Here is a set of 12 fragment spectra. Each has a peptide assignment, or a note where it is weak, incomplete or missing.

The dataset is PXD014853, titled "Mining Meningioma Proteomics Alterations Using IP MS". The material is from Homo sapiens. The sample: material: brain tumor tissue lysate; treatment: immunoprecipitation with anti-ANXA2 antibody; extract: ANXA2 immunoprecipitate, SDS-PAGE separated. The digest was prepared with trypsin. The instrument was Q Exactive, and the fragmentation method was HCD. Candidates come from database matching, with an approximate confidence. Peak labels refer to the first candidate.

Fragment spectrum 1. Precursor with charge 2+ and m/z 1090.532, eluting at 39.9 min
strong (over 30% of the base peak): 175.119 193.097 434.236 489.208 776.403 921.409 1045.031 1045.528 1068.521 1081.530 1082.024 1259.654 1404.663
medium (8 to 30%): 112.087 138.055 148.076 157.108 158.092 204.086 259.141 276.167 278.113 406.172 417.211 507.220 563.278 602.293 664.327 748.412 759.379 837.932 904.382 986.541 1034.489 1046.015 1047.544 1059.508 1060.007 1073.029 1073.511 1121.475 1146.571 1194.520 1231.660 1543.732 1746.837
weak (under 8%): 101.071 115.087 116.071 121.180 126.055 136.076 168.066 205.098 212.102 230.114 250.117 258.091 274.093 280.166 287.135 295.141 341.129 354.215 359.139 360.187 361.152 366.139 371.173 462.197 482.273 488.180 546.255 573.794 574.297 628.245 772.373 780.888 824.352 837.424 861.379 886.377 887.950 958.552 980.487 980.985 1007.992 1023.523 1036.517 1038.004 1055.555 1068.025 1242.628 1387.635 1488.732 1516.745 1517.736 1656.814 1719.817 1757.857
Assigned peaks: Imm-Q = 101.071 | Imm-R-NH3 = 112.087 | Imm-Y = 136.076 | y1-H2O = 157.108 | y1-NH3 = 158.092 | y1 = 175.119 | a1 = 193.097 | int QT-H2O = 212.102 | int QT = 230.114 | a2 = 250.117 | int PC[+57.0215] = 258.091 | y2-NH3 = 259.141 | y2 = 276.167 | b2 = 278.113 | int GQT = 287.135 | int PC[+57.0215]T-H2O = 341.129 | int PC[+57.0215]T = 359.139 | y3-NH3 = 360.187 | int PIC[+57.0215] = 371.173 | b3 = 406.172 | y4-NH3 = 417.211 | y4 = 434.236 | int PC[+57.0215]TE = 488.180 | b4-H2O = 489.208 | b4 = 507.220 | y5-NH3 = 546.255 | y5 = 563.278 | b9++ = 573.794 | b9++ isotope = 574.297 | b5-H2O = 602.293 | y6 = 664.327 | a6 = 748.412 | b6-NH3 = 759.379 | y13-NH3++ = 772.373 | b6 = 776.403 | y13++ = 780.888 | y7 = 824.352 | y14++ = 837.424 | y14++ isotope = 837.932 | y15++ = 887.950 | y8-NH3 = 904.382 | y8 = 921.409 | a8 = 958.552 | y17++ = 980.487 | y17++ isotope = 980.985 | b8 = 986.541 | y9 = 1034.489 | precursor-H2O++ = 1081.530 | precursor-NH3++ = 1082.024 | b9 = 1146.571 | y10 = 1194.520 | a10 = 1231.660 | b10-NH3 = 1242.628 | b10 = 1259.654 | y12-NH3 = 1387.635 | y12 = 1404.663 | b12 = 1516.745 | b12 isotope = 1517.736 | y13-NH3 = 1543.732 | y14-NH3 = 1656.814 | b14 = 1746.837 | y15-NH3 = 1757.857
Leading candidate: [+57.0215]-YGQTIRPIC[+57.0215]LPC[+57.0215]TEGTTR, fairly confident, 90%

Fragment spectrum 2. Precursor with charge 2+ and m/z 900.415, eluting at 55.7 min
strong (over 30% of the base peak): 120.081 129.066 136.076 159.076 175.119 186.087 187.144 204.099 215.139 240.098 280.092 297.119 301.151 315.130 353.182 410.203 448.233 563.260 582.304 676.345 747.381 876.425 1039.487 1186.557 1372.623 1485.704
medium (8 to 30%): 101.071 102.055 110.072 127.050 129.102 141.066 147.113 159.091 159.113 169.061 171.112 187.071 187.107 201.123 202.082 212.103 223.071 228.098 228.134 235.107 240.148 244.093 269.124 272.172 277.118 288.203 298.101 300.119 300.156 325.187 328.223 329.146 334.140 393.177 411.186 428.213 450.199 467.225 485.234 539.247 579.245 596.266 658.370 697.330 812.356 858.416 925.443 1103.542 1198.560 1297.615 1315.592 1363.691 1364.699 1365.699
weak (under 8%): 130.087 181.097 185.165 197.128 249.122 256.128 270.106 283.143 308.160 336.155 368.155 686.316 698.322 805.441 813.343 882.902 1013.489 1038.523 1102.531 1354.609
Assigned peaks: Imm-Q = 101.071 | Imm-E = 102.055 | Imm-F = 120.081 | Imm-Y = 136.076 | a1 = 159.076 | int GE-H2O = 169.061 | int LG = 171.112 | y1 = 175.119 | int GE = 187.071 | int EF-CO = 249.122 | int EF = 277.118 | y2 = 288.203 | b2-H2O = 297.119 | b2-NH3 = 298.101 | int LGE = 300.156 | b2 = 315.130 | int GEF = 334.140 | b3-H2O = 410.203 | b3-NH3 = 411.186 | b3 = 428.213 | y3 = 448.233 | b4-H2O = 467.225 | b4 = 485.234 | y4 = 563.260 | b5-H2O = 596.266 | y5 = 676.345 | y6 = 747.381 | y7-H2O = 858.416 | y7 = 876.425 | y8 = 1039.487 | y9 = 1186.557 | y10 = 1315.592 | y11-H2O = 1354.609 | y11 = 1372.623 | y12 = 1485.704
Leading candidate: E[+57.0215]QLGEFYEALDC[+57.0215]LR, leaning, 70%; [+57.0215]-EQLGEFYEALDC[+57.0215]LR, doubtful, 20%
Positional isomers that this scan does not fully resolve.

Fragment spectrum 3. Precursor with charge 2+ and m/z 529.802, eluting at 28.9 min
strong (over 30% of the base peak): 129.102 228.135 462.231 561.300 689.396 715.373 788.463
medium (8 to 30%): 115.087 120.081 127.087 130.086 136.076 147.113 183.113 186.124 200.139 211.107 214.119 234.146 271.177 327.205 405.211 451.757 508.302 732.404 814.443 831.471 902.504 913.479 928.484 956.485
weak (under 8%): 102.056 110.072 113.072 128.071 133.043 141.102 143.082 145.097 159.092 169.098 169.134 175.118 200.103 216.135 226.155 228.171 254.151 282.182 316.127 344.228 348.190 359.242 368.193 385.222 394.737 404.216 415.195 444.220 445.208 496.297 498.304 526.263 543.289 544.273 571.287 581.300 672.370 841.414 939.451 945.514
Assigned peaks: y1-H2O = 129.102 | y1-NH3 = 130.086 | y1 = 147.113 | int NV-CO = 186.124 | a2 = 200.139 | b2-NH3 = 211.107 | int NV = 214.119 | y2-H2O = 216.135 | b2 = 228.135 | y2 = 234.146 | int VK[+43.0058] = 271.177 | int GGNS = 316.127 | b3 = 327.205 | y3 = 348.190 | int NVK[+43.0058] = 385.222 | y4 = 405.211 | y5-H2O = 444.220 | y5-NH3 = 445.208 | y5 = 462.231 | b4 = 498.304 | y6-H2O = 543.289 | y6-NH3 = 544.273 | y6 = 561.300 | y7-NH3 = 715.373 | y7 = 732.404 | y8-NH3 = 814.443 | y8 = 831.471 | y9-NH3 = 928.484 | y9 = 945.514
Leading candidate: INVK[+43.0058]VGGNSK, fairly confident, 90%

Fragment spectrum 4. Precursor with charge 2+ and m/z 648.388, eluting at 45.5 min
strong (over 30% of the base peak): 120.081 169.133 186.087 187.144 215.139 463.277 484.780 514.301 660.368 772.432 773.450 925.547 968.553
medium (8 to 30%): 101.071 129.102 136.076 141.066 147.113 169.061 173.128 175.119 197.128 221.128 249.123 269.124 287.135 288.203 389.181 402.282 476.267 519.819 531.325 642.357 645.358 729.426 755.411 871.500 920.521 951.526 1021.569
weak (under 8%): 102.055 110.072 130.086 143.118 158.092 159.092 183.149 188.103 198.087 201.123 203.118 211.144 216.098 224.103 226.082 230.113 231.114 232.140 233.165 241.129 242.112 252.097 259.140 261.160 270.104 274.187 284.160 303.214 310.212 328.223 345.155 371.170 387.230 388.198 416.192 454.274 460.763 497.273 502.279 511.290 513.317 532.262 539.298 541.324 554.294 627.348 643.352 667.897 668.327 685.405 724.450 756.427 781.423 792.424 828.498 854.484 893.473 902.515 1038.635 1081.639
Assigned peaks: Imm-E = 102.055 | y1-NH3 = 158.092 | y1 = 175.119 | a2 = 187.144 | b2-H2O = 197.128 | b2 = 215.139 | int PVS = 284.160 | y2 = 288.203 | b3-H2O = 310.212 | b3 = 328.223 | y8-NH3++ = 476.267 | y8++ = 484.780 | y4-NH3 = 497.273 | int K[+43.0058]PEI = 511.290 | y4 = 514.301 | y9++ = 541.324 | y5 = 685.405 | y6-NH3 = 755.411 | y6 = 772.432 | y7 = 871.500 | y8-NH3 = 951.526 | y8 = 968.553 | y9 = 1081.639
Leading candidate: TLLPVSK[+43.0058]PEIR, fairly confident, 90%

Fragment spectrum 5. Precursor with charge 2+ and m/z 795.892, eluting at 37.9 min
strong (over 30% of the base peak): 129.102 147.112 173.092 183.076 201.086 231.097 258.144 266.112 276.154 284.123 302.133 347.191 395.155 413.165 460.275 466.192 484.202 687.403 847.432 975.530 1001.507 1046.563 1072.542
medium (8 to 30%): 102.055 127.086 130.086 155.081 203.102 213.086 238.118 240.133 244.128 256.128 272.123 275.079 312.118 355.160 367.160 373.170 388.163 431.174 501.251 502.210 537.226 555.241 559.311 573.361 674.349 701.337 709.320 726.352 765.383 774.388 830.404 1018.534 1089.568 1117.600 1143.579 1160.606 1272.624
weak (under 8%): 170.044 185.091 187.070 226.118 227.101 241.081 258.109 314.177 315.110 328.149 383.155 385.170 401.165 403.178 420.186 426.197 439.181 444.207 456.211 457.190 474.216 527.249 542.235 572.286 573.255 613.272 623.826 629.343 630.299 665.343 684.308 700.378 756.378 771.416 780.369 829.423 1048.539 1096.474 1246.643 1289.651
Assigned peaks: a1 = 102.055 | y1-H2O = 129.102 | y1-NH3 = 130.086 | y1 = 147.112 | a2 = 173.092 | b2-H2O = 183.076 | b2 = 201.086 | int TE-CO = 203.102 | int TE-H2O = 213.086 | int TE = 231.097 | y2-H2O = 258.144 | int EAA = 272.123 | int C[+57.0215]N = 275.079 | y2 = 276.154 | b3-H2O = 284.123 | b3 = 302.133 | y3 = 347.191 | int ATEA = 373.170 | int C[+57.0215]NL = 388.163 | a4 = 403.178 | b4-H2O = 413.165 | b4 = 431.174 | y4 = 460.275 | a5 = 474.216 | b5-H2O = 484.202 | int C[+57.0215]NLL = 501.251 | b5 = 502.210 | b6-H2O = 555.241 | b6 = 573.255 | y5 = 573.361 | y6 = 687.403 | y7-H2O = 829.423 | y7-NH3 = 830.404 | y7 = 847.432 | y8-NH3 = 1001.507 | y8 = 1018.534 | y9-NH3 = 1072.542 | y9 = 1089.568 | y10-NH3 = 1143.579 | y10 = 1160.606 | y11-NH3 = 1272.624 | y11 = 1289.651
Leading candidate: EATEAAK[+43.0058]C[+57.0215]NLLAEK, fairly confident, 90%

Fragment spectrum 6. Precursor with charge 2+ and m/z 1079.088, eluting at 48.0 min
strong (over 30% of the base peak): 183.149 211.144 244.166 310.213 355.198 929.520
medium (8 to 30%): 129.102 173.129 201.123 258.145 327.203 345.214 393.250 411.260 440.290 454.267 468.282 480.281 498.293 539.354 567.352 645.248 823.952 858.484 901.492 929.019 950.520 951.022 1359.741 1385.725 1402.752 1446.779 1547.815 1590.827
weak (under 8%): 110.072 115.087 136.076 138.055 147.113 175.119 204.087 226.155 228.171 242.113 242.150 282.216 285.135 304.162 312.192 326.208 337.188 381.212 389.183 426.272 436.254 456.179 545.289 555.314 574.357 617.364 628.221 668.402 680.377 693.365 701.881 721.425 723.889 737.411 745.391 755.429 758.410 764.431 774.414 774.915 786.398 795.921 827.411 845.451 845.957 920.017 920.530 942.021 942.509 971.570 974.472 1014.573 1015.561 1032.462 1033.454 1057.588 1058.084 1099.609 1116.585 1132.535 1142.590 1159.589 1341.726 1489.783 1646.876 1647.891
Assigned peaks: Imm-H = 110.072 | y1-H2O = 129.102 | Imm-Y = 136.076 | y1 = 147.113 | y2-H2O = 226.155 | y2 = 244.166 | b3 = 258.145 | int PIV = 310.213 | y3-H2O = 327.203 | b4-H2O = 337.188 | y3 = 345.214 | b4 = 355.198 | int PYQ = 389.183 | int PIVT = 411.260 | a5 = 440.290 | b5 = 468.282 | int PIVTS = 498.293 | a6 = 539.354 | b6 = 567.352 | y5 = 617.364 | b7 = 668.402 | y11-NH3++ = 693.365 | y11++ = 701.881 | b8-H2O = 737.411 | y12++ = 745.391 | b8 = 755.429 | y6 = 764.431 | int PYQIHF = 786.398 | y13++ = 795.921 | y14++ = 845.451 | y14++ isotope = 845.957 | y7 = 901.492 | y16++ = 950.520 | y16++ isotope = 951.022 | y8 = 1014.573 | y11-NH3 = 1385.725 | y11 = 1402.752 | y12 = 1489.783 | y13 = 1590.827
Leading candidate: SGIPIVTSPYQIHFTK[+43.0058]TPK, leaning, 75%

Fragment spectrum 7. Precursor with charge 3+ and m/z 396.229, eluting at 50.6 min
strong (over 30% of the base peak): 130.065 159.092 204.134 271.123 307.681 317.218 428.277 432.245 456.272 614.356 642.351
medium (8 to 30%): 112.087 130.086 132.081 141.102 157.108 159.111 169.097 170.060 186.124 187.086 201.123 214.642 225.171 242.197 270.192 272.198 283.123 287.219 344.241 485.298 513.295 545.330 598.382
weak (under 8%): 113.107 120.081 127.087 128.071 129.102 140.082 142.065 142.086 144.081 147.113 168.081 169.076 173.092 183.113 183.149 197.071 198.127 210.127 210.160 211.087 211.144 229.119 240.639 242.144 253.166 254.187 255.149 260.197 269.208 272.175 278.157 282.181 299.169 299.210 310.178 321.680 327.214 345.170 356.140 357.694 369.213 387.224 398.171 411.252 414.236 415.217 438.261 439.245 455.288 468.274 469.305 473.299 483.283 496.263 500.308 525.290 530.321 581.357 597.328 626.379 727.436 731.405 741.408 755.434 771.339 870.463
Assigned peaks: no ion series assigned
Leading candidate: unassigned

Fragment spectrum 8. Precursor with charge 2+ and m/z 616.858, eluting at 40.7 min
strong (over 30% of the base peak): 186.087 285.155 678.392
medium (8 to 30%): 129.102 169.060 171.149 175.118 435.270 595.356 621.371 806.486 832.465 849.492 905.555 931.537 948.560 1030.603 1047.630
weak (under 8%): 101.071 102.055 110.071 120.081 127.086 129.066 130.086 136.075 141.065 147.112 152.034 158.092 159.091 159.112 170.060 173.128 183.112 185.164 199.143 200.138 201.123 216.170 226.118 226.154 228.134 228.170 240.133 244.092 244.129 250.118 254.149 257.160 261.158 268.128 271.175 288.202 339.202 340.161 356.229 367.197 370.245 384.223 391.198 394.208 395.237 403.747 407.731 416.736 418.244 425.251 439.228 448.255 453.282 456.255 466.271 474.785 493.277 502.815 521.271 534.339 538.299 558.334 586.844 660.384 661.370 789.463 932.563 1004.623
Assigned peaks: Imm-Q = 101.071 | Imm-F = 120.081 | a2 = 158.092 | b2-NH3 = 169.060 | int VV-CO = 171.149 | y1 = 175.118 | b2 = 186.087 | int VV = 199.143 | int QV-CO = 200.138 | int GSV-H2O = 226.118 | int QV = 228.134 | int GSV = 244.129 | a3 = 257.160 | int FL = 261.158 | b3-NH3 = 268.128 | y2-NH3 = 271.175 | b3 = 285.155 | y2 = 288.202 | a4 = 356.229 | b4-NH3 = 367.197 | int VVK[+43.0058] = 370.245 | b4 = 384.223 | int GSVF = 391.198 | y7-NH3++ = 416.736 | y3-NH3 = 418.244 | y7++ = 425.251 | y3 = 435.270 | y8-NH3++ = 466.271 | y8++ = 474.785 | y4 = 534.339 | b5-NH3 = 538.299 | y5 = 621.371 | y6-H2O = 660.384 | y6-NH3 = 661.370 | y6 = 678.392 | y7-NH3 = 832.465 | y7 = 849.492 | y8-NH3 = 931.537 | y8 = 948.560 | y9-NH3 = 1030.603 | y9 = 1047.630
Leading candidate: GQVVK[+43.0058]GSVFLR, fairly confident, 90%

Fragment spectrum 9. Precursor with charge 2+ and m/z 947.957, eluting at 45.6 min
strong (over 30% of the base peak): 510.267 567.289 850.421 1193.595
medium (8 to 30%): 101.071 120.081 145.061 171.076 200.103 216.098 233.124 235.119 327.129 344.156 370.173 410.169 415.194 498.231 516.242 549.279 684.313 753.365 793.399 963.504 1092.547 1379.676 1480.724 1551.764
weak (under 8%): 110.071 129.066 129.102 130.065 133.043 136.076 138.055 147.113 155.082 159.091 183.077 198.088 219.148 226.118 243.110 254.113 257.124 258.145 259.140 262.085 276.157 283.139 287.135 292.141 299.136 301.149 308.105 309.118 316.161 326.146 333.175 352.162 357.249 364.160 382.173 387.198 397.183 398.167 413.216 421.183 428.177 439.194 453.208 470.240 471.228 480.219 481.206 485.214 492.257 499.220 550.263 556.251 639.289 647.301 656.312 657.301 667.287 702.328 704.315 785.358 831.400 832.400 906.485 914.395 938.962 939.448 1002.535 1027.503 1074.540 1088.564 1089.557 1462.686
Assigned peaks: Imm-Q = 101.071 | Imm-H = 110.071 | int GA = 129.066 | y1-H2O = 129.102 | b2 = 145.061 | y1 = 147.113 | Imm-W = 159.091 | b3-H2O = 198.088 | int AQ = 200.103 | b3 = 216.098 | int GAQ = 257.124 | y2-H2O = 258.145 | y2 = 276.157 | int QAT-H2O = 283.139 | int PH[+57.0215] = 292.141 | int QAT = 301.149 | a4 = 316.161 | b4-H2O = 326.146 | b4-NH3 = 327.129 | b4 = 344.156 | a5 = 387.198 | b5-H2O = 397.183 | b5-NH3 = 398.167 | b5 = 415.194 | int PH[+57.0215]E = 421.183 | y3-NH3 = 453.208 | y3 = 470.240 | b6-H2O = 498.231 | b6-NH3 = 499.220 | b6 = 516.242 | y4-H2O = 549.279 | y4-NH3 = 550.263 | y4 = 567.289 | b7-H2O = 684.313 | b7 = 702.328 | int PWPH[+57.0215]E = 704.315 | y5 = 753.365 | b8-H2O = 785.358 | y13-H2O++ = 831.400 | y6 = 850.421 | b9-H2O = 914.395 | precursor-H2O++ = 938.962 | precursor-NH3++ = 939.448 | y7 = 963.504 | y8-H2O = 1074.540 | y8 = 1092.547 | y9 = 1193.595 | y10 = 1379.676 | y11 = 1480.724 | y12 = 1551.764
Leading candidate: SGAQATWTELPWPH[+57.0215]EK, leaning, 70%

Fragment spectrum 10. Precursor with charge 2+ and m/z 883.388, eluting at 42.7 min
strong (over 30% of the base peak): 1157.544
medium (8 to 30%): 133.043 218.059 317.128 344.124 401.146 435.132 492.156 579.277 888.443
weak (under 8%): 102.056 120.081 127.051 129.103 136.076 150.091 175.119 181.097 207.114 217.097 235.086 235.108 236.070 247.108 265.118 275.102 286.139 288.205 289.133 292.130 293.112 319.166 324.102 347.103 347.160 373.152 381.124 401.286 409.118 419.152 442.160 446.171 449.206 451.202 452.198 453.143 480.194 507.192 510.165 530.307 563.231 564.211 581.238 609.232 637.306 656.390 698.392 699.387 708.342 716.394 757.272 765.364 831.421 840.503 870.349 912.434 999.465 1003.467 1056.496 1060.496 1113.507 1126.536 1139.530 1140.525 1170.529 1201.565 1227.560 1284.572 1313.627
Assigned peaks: a1 = 102.056 | Imm-C(cam) = 133.043 | Imm-Y = 136.076 | y1 = 175.119 | int C[+57.0215]G = 218.059 | a2 = 265.118 | b2-H2O = 275.102 | y2 = 288.205 | b2 = 293.112 | int C[+57.0215]GV = 317.128 | int YC[+57.0215] = 324.102 | int YC[+57.0215]G = 381.124 | y3 = 401.286 | b3-H2O = 435.132 | int PGDGD = 442.160 | b3 = 453.143 | int YC[+57.0215]GV = 480.194 | b4-H2O = 492.156 | b4 = 510.165 | y10++ = 579.277 | a5 = 581.238 | b5 = 609.232 | y5-H2O = 698.392 | y5 = 716.394 | y6 = 831.421 | y7 = 888.443 | y8 = 1003.467 | y9 = 1060.496 | y10-H2O = 1139.530 | y10-NH3 = 1140.525 | y10 = 1157.544 | y12 = 1313.627
Leading candidate: EYC[+57.0215]GVPGDGDE[+57.0215]ELLR, doubtful, 35%; EYC[+57.0215]GVPGDGDEE[+57.0215]LLR, doubtful, 35%
Positional isomers that this scan does not fully resolve.

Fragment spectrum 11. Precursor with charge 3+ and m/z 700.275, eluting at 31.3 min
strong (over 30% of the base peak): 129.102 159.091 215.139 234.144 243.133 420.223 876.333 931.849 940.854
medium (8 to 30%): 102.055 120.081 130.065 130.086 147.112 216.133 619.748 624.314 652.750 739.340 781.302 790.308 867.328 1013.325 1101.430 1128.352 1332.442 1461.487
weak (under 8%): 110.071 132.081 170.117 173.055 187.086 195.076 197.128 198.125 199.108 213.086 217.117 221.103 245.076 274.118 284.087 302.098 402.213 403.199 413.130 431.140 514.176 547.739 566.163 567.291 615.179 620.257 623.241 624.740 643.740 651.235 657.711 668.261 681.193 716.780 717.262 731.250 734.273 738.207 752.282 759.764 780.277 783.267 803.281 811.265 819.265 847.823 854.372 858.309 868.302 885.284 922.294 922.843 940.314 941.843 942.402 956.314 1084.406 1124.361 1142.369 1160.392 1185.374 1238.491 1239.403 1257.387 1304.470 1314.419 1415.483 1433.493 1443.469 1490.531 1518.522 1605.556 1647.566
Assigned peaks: Imm-E = 102.055 | Imm-H = 110.071 | Imm-F = 120.081 | y1-H2O = 129.102 | y1-NH3 = 130.086 | y1 = 147.112 | Imm-W = 159.091 | int DG = 173.055 | a2 = 215.139 | y2-H2O = 216.133 | y2-NH3 = 217.117 | y2 = 234.144 | b2 = 243.133 | int WS = 274.118 | int D[+57.0215]E-H2O = 284.087 | int D[+57.0215]E = 302.098 | y3-H2O = 402.213 | y3-NH3 = 403.199 | int D[+57.0215]EE-H2O = 413.130 | y3 = 420.223 | int D[+57.0215]EE = 431.140 | y4 = 567.291 | y10++ = 619.748 | y5 = 624.314 | y6 = 739.340 | y7 = 854.372 | y9-NH3 = 1084.406 | y9 = 1101.430 | y10 = 1238.491
Leading candidate: IEGD[+57.0215]EEMHC[+57.0215]SDDGFWSK, doubtful, 25%; IEGDEE[+57.0215]MHC[+57.0215]SDDGFWSK, doubtful, 20%; IEGDE[+57.0215]EMHC[+57.0215]SDDGFWSK, doubtful, 20%; [+57.0215]-IEGDEEMHC[+57.0215]SDDGFWSK, doubtful, 5%
Positional isomers that this scan does not fully resolve.

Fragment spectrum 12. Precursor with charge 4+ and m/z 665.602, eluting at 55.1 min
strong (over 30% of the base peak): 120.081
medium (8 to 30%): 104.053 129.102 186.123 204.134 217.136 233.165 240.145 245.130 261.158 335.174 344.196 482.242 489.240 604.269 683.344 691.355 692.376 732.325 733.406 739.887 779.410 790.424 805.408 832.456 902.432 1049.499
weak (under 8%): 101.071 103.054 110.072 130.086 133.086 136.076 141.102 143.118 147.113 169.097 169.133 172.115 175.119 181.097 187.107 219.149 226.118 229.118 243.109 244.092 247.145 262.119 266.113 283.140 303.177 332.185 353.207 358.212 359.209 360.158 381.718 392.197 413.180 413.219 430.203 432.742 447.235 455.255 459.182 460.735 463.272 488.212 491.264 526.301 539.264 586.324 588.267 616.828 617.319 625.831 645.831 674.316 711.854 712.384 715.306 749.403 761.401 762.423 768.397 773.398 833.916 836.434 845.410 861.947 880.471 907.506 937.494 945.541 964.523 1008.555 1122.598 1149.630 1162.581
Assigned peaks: Imm-Q = 101.071 | Imm-F = 120.081 | Imm-Y = 136.076 | y1 = 175.119 | a2 = 233.165 | b2 = 261.158 | y2 = 303.177 | y4 = 489.240 | y5 = 604.269 | b12-NH3++ = 691.355 | y6-NH3 = 715.306 | y6 = 732.325 | b13++ = 749.403 | y7 = 845.410 | y8 = 902.432 | y9 = 1049.499 | y10 = 1162.581
Leading candidate: FLYGKKVE[+57.0215]GTAFVIFGIQDGEQR, doubtful, 10%; [+57.0215]-FLYGKKVEGTAFVIFGIQDGEQR, doubtful, 10%; FLYGK[+57.0215]KVEGTAFVIFGIQDGEQR, doubtful, 5%; FLYGKK[+57.0215]VEGTAFVIFGIQDGEQR, doubtful, 5%
Positional isomers that this scan does not fully resolve.